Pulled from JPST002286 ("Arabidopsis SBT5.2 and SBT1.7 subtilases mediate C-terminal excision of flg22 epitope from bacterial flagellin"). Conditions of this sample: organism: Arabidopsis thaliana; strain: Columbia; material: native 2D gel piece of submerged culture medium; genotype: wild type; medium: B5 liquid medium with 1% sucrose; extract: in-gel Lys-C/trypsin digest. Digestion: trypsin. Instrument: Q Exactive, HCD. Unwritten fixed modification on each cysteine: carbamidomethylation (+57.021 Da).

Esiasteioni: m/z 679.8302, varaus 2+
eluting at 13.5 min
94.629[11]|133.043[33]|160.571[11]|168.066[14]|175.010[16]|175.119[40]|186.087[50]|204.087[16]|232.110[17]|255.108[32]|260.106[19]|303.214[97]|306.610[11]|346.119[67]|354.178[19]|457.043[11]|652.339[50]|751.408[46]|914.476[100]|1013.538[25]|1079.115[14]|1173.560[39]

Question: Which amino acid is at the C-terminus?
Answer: Arginine, written R.

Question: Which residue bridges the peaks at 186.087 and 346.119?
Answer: The difference is 160.032, which corresponds to cysteine (C) with carbamidomethylation, residue mass 160.031.

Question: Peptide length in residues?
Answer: Residues: 11.

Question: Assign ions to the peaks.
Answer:
133.04 → immonium C(cam)
175.12 → y1
186.09 → b2
232.11 → int CV-CO
260.11 → int CV
303.21 → y2
346.12 → b3
652.34 → y5
751.41 → y6
914.48 → y7
1013.54 → y8
1173.56 → y9

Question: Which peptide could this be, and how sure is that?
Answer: {"GQCVYVAYDKR": "99%"}

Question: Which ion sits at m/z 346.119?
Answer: Peak at m/z 346.119, assigned b3: the first 3 residues (GQC), charge 1+.

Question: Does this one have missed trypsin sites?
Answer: The chain stayed uncut after K10, which makes 1.